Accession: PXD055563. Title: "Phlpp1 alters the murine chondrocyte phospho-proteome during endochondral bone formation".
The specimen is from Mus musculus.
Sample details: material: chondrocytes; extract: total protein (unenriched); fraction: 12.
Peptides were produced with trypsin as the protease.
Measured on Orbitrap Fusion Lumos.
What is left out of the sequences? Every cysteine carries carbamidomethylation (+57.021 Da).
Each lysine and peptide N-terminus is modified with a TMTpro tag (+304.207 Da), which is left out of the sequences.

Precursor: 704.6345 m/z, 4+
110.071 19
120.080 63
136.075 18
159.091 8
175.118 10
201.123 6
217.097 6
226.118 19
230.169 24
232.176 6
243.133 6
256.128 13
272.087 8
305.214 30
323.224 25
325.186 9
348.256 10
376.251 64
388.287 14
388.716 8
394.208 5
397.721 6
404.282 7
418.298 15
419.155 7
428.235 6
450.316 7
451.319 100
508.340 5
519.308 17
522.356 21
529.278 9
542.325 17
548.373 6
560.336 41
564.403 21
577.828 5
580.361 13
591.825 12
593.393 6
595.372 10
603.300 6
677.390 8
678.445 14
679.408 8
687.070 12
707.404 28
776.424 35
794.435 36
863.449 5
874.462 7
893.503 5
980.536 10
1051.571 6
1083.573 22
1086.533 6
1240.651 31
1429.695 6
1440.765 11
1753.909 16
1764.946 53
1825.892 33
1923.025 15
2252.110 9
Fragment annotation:
- Imm-F, 120.08
- int. SI, 201.12
- int. PQ, 226.12
- int. SAP, 256.13
- intact tag, 305.21
- int. PQV, 325.19
- a1, 348.26
- b1, 376.25
- y1, 451.32
- b3-H2O, 542.33
- b3, 560.34
- y2, 564.40
- y3, 678.45
- a4, 679.41
- b4, 707.40
- b5-H2O, 776.42
- b5, 794.44
- y13-NH3^2, 874.46
- b6, 893.50
- b7, 980.54
- b8, 1051.57
- y8, 1240.65
- y10, 1440.77
- y13, 1764.95
- b15, 1825.89
- y15, 1923.03
- b19, 2252.11
Proposed sequence: APSFSVSAPQVSIPDVNVNLK with a calcium ion in place of two protons (+37.947 Da); the site is not settled
Confidence in the match: highly likely, 90%
Runners-up: -
Protein match: AHNAK nucleoprotein (Ahnak, E9Q616) | Position in protein: 4964-4984 | Protein's organism: Mus musculus